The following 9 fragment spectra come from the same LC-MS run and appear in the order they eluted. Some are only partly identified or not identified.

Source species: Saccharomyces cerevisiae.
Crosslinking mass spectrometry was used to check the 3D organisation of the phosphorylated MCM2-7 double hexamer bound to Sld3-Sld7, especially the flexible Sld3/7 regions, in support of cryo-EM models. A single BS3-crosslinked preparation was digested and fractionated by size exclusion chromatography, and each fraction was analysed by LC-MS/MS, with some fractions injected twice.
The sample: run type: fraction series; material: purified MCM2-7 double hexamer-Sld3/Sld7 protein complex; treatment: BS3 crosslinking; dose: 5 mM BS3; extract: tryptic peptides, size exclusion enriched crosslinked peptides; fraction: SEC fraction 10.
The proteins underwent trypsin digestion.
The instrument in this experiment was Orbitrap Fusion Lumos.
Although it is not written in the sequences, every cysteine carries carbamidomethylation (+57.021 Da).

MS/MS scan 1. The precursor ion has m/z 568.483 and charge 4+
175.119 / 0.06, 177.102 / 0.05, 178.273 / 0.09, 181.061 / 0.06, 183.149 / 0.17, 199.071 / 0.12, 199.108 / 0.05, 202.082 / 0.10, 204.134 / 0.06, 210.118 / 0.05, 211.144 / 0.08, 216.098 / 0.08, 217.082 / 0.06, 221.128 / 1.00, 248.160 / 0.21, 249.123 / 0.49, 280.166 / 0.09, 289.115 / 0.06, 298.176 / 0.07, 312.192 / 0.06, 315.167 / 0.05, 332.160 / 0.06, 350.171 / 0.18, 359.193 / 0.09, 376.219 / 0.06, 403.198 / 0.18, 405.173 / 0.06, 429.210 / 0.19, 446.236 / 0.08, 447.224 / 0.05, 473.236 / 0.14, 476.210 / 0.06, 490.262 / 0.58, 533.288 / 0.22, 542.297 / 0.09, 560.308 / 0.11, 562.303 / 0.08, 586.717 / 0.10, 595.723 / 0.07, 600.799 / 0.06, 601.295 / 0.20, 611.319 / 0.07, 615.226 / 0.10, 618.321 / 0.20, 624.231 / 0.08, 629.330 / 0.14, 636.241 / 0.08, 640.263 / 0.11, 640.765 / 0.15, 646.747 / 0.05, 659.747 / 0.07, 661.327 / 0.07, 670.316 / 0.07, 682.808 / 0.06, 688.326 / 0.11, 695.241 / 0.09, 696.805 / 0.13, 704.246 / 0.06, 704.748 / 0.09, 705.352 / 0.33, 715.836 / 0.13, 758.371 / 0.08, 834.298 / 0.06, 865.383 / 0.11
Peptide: TFTPLSECTSEECSQNQTK plus an aluminium ion in place of three protons (+23.958 Da), site not determined
Match confidence: 90%
Fragment matches: 221.128 a2 | 490.262 y4 | 249.123 b2 | 705.352 y6 | 248.160 y2 | 601.295 y5-17 | 618.321 y5 | 429.210 b4-18 | 350.171 b3 | 183.149 int(PL-28) | 629.330 b6-18 | 473.236 y4-17 | 199.071 int(SE-18) | 688.326 y6-17 | 865.383 y7 | 560.308 b5 | 359.193 y3-17 | 542.297 b5-18 | 280.166 int(PLS-18) | 211.144 int(PL) | 216.098 int(SQ) | 758.371 b7-18 | 298.176 int(PLS) | 659.747 y11-17^2 | 376.219 y3 | 217.082 int(SE) | 312.192 int(TPL) | 332.160 b3-18 | 199.108 int(TP) | 447.224 b4

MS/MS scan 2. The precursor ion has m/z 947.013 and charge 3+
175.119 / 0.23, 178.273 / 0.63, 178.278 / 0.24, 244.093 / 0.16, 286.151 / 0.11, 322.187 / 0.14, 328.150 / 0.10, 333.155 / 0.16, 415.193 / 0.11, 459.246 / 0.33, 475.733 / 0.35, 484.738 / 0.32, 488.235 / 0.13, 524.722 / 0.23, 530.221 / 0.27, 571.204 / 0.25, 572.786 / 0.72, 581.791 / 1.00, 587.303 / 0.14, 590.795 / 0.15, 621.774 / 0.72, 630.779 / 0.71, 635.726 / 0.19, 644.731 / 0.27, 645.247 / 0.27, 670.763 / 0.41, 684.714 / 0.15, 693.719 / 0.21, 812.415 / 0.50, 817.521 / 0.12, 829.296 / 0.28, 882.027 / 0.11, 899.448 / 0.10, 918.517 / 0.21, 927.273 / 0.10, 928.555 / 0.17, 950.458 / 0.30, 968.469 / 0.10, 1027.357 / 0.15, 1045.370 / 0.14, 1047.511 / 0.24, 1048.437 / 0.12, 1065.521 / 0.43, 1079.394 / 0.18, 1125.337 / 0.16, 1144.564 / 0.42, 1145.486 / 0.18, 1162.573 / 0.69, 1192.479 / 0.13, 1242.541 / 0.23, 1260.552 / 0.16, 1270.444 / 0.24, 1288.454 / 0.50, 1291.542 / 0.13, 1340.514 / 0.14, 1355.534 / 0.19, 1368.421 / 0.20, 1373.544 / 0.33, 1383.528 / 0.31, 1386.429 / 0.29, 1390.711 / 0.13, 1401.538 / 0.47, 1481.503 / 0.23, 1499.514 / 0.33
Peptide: REEDDS[Phospho]DSENELPPS[Phospho]S[Phospho]PQQHFR
Match confidence: 95%
Bonds covered: 12 of 21 | Stretches of unproven order: R1-E2, S6-D7, S8-E11, P13-S16, P17-Q18
Fragment matches: 621.774 y10-98^2 | 812.415 y6 | 1288.454 b11-98 | 1401.538 b12-98 | 670.763 y10^2 | 459.246 y3 | 1499.514 b12 | 1386.429 b11 | 829.296 b7-98 | 644.731 b11-98^2 | 645.247 b5 | 530.221 b4 | 1242.541 y10-98 | 1481.503 b12-18 | 175.119 y1 | 524.722 y8-98^2 | 693.719 b11^2 | 1368.421 b11-18 | 1145.486 y9-98 | 1125.337 b9-18 | 244.093 int(EN) | 684.714 b11-18^2 | 587.303 y4 | 322.187 y2 | 1045.370 b9-98 | 1340.514 y10 | 1048.437 y8-98 | 286.151 b2 | 415.193 b3 | 927.273 b7

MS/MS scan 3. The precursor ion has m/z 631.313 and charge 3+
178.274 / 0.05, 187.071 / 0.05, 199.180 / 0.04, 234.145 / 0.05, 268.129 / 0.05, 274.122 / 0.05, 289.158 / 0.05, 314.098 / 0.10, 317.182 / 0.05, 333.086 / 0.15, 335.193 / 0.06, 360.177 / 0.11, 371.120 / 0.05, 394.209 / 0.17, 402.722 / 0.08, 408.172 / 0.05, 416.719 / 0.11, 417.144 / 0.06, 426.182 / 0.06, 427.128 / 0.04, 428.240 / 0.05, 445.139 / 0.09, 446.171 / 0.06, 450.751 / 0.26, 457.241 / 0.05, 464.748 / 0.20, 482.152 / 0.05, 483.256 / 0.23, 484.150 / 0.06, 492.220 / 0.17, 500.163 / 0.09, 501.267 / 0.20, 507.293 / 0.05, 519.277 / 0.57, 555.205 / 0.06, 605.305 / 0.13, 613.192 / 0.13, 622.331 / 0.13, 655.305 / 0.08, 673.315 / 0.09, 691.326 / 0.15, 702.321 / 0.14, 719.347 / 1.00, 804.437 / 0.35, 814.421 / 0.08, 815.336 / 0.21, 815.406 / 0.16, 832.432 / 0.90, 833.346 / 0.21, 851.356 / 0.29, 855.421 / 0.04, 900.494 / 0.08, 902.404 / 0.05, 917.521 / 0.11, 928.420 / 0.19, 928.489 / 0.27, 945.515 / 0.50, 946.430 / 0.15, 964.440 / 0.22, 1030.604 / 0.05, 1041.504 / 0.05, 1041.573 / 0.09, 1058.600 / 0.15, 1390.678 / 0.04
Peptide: unassigned

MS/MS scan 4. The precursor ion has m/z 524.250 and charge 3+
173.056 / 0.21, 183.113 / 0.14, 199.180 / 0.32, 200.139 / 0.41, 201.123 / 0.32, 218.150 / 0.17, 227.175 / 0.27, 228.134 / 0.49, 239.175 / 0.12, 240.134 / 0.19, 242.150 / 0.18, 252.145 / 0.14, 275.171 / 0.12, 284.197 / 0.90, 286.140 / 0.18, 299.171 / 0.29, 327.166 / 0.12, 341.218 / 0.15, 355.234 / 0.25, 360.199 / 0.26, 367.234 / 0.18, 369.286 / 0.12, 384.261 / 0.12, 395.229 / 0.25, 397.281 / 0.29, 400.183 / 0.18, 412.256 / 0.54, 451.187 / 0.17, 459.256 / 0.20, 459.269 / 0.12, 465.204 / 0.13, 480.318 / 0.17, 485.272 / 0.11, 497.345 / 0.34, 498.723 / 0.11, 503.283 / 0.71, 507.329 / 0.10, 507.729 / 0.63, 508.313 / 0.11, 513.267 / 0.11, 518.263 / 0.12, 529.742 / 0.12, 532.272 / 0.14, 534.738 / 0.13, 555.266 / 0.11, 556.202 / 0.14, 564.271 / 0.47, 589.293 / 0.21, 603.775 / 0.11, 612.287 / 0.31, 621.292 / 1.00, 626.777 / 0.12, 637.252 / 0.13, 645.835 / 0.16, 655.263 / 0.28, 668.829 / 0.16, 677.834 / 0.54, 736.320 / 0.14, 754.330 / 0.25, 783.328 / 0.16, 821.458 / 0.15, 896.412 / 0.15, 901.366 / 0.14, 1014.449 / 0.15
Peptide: GDINILM[Oxidation]VGDPSTAK plus an aluminium ion in place of three protons (+23.958 Da), site not determined
Match confidence: 40%
Fragment matches: 503.283 y5 | 200.139 y2-18 | 201.123 y2-17 | 173.056 b2 | 400.183 b4 | 286.140 b3 | 218.150 y2 | 252.145 y5^2 | 529.742 y10^2 | 485.272 y5-18 | 513.267 b5

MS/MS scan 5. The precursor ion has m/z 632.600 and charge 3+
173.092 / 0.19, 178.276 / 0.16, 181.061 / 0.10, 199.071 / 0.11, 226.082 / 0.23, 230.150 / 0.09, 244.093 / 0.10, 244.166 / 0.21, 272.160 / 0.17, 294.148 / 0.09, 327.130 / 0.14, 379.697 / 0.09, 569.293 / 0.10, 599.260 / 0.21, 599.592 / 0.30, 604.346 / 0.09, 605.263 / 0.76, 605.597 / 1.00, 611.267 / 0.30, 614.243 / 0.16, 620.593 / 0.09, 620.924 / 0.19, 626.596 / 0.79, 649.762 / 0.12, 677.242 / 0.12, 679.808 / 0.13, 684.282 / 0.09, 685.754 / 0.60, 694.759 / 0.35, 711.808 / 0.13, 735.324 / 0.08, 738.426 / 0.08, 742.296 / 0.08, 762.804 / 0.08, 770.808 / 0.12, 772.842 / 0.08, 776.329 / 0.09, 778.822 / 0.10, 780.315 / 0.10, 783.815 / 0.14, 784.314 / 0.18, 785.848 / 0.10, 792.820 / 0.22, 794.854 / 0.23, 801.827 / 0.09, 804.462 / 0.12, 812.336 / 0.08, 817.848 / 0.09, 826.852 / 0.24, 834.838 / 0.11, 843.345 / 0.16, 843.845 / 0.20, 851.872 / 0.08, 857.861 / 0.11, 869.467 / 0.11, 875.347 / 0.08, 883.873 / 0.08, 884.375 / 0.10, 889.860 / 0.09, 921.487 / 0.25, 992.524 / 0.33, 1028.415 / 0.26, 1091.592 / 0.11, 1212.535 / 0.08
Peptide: ENTELNCFQVDLTM[Oxidation]K and a calcium ion in place of two protons (+37.947 Da), position not fixed by the fragments
Match confidence: 35%
Fragment matches: 626.596 prec-18^3 | 611.267 prec-64^3 | 826.852 y13^2 | 226.082 b2-18 | 794.854 y13-64^2 | 327.130 b3-18 | 884.375 y14^2 M+1 | 244.093 b2 | 776.329 y12^2 | 294.148 y2 | 230.150 y2-64 | 817.848 y13-18^2 | 851.872 y14-64^2 | 883.873 y14^2

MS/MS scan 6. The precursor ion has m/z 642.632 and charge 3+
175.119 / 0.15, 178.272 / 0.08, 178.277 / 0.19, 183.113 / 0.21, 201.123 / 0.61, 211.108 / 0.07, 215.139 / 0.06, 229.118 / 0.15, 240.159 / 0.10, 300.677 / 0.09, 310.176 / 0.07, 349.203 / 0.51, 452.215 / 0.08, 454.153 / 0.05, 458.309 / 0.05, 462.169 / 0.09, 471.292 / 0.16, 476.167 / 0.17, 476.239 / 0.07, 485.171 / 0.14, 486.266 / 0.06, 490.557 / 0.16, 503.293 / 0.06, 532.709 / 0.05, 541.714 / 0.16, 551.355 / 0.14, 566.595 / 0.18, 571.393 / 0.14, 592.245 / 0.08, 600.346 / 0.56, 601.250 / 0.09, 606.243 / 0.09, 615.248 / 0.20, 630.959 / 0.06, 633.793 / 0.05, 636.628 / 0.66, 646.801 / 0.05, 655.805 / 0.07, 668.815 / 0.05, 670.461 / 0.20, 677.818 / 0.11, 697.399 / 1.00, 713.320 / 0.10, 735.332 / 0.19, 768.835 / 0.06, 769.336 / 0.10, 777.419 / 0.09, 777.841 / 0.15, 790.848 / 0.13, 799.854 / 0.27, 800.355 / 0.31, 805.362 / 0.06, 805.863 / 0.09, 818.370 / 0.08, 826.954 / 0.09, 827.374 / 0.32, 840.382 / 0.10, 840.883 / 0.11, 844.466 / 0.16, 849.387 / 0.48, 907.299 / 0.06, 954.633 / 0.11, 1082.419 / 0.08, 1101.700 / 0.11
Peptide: EVVEDETELFPPNLTR + a calcium ion in place of two protons (+37.947 Da) (site open)
Match confidence: 90%
Fragment matches: 697.399 y6 | 636.628 prec-18^3 | 201.123 a2 | 600.346 y5 | 349.203 y6^2 | 849.387 y14^2 | 800.355 y13^2 M+1 | 799.854 y13^2 | 735.332 y12^2 | 566.595 y14^3 | 844.466 y7 | 229.118 b2 | 175.119 y1 | 790.848 y13-18^2 | 840.883 y14-18^2 M+1 | 677.818 y11^2 | 840.382 y14-18^2 | 300.677 y5^2 | 1082.419 b9 | 211.108 b2-18 | 310.176 b3-18 | 215.139 int(LT) | 503.293 y4 | 486.266 y4-17 | 668.815 y11-18^2

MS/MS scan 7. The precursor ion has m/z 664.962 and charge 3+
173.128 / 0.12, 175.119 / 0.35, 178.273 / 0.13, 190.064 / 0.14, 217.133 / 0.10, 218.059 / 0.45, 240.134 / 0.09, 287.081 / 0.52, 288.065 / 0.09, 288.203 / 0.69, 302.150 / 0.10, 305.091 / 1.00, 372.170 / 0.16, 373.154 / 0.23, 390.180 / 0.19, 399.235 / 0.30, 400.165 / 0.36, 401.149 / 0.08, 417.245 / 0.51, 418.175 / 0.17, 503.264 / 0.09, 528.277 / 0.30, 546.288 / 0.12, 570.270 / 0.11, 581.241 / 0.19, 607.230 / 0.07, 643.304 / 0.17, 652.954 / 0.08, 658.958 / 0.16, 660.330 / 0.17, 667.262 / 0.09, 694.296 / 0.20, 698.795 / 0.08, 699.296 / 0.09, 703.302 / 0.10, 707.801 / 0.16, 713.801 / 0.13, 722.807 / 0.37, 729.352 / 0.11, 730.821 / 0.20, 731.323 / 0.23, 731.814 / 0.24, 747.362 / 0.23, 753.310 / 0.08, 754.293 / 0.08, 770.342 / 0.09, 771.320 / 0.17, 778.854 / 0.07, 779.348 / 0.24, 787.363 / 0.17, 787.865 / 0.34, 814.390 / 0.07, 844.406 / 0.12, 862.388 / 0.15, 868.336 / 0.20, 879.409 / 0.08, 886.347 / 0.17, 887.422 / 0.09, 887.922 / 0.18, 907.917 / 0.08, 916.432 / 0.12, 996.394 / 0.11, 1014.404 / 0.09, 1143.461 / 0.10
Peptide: CGSILGPFFQDSNEEIR, carrying an aluminium ion in place of three protons (+23.958 Da) at an undetermined site
Match confidence: 90%
Fragment matches: 305.091 b3 | 288.203 y2 | 287.081 b3-18 | 417.245 y3 | 218.059 b2 | 722.807 y12-18^2 | 400.165 b4-18 | 175.119 y1 | 399.235 y3-18 | 528.277 y4-18 | 731.814 y12^2 | 779.348 y13-18^2 | 747.362 y6 | 694.296 y11-18^2 | 868.336 y7-18 | 581.241 y9^2 | 390.180 a4 | 660.330 y5 | 643.304 y5-17 | 886.347 y7 | 418.175 b4 | 658.958 prec-18^3 | 190.064 a2 | 546.288 y4 | 729.352 y6-18 | 570.270 b6-18 | 996.394 y8-18 | 1143.461 y9-18 | 703.302 y11^2 | 302.150 int(GPF) | 1014.404 y8 | 879.409 y15-18^2 | 907.917 y16-18^2 | 814.390 b8-18

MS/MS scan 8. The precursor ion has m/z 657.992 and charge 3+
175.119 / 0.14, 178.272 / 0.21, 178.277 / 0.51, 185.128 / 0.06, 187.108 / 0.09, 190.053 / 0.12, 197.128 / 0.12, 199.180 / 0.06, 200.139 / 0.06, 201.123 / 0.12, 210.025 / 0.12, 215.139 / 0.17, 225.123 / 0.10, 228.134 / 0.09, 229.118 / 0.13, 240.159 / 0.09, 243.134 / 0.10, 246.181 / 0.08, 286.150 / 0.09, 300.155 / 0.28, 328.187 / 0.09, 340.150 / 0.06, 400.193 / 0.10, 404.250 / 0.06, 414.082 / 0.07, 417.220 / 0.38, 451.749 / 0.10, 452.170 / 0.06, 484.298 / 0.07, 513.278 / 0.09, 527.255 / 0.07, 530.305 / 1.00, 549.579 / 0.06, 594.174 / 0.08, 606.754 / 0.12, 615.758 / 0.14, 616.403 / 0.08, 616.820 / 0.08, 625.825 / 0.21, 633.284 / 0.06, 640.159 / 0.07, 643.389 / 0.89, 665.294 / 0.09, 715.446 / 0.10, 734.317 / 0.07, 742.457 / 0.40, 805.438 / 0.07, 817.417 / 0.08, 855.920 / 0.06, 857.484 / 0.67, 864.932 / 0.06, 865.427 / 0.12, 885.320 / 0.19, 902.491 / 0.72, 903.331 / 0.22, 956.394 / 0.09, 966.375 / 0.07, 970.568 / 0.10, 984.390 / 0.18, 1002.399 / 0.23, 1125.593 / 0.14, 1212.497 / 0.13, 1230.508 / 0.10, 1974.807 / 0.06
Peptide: EIDYKDDVLDVILNQR with an aluminium ion in place of three protons (+23.958 Da) (unlocalised)
Match confidence: 90%
Fragment matches: 530.305 y4 | 643.389 y5 | 857.484 y7 | 742.457 y6 | 417.220 y3 | 1002.399 b8 | 903.331 b7 | 885.320 b7-18 | 984.390 b8-18 | 215.139 a2 | 175.119 y1 | 615.758 b10^2 | 229.118 int(LD) | 1212.497 b10-18 | 606.754 b10-18^2 | 201.123 int(LD-28) | 865.427 y14^2 | 400.193 y3-17 | 243.134 b2 | 225.123 b2-18 | 970.568 y8 | 1230.508 b10 | 328.187 int(DVL) | 513.278 y4-17 | 665.294 b11^2 | 286.150 y2-17 | 228.134 int(LN) | 200.139 int(LN-28) | 452.170 b7^2

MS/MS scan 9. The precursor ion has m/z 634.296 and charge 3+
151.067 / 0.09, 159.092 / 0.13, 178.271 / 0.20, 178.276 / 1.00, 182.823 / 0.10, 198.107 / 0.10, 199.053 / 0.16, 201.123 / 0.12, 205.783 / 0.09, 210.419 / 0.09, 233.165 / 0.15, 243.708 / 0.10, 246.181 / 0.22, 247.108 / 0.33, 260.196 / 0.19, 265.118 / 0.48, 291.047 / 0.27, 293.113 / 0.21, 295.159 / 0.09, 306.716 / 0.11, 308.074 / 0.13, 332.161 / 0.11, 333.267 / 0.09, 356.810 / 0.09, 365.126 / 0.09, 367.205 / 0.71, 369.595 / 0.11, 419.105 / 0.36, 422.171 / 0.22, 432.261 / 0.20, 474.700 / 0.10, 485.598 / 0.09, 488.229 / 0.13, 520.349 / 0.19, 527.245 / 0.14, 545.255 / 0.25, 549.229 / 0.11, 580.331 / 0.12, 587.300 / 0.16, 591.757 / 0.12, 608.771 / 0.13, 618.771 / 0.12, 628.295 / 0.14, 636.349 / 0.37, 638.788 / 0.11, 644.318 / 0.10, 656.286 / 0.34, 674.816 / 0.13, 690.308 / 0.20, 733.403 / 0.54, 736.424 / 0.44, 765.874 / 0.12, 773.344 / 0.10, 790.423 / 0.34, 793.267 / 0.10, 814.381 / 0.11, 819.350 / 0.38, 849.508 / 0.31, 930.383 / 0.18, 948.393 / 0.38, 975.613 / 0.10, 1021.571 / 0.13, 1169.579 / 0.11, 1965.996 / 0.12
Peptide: EYFLLEEYGPGFWVK with an aluminium ion in place of three protons (+23.958 Da) (unlocalised)
Match confidence: 90%
Fragment matches: 367.205 y6^2 | 733.403 y6 | 265.118 a2 | 819.350 b6 | 948.393 b7 | 636.349 y5 | 790.423 y7 | 422.171 b3-18 | 246.181 y2 | 293.113 b2 | 432.261 y3 | 930.383 b7-18 | 587.300 int(PGFWV) | 527.245 int(FLLE[Cation:Al]) | 628.295 prec-18^3 | 488.229 int(PGFW) | 159.092 imm W | 674.816 y11^2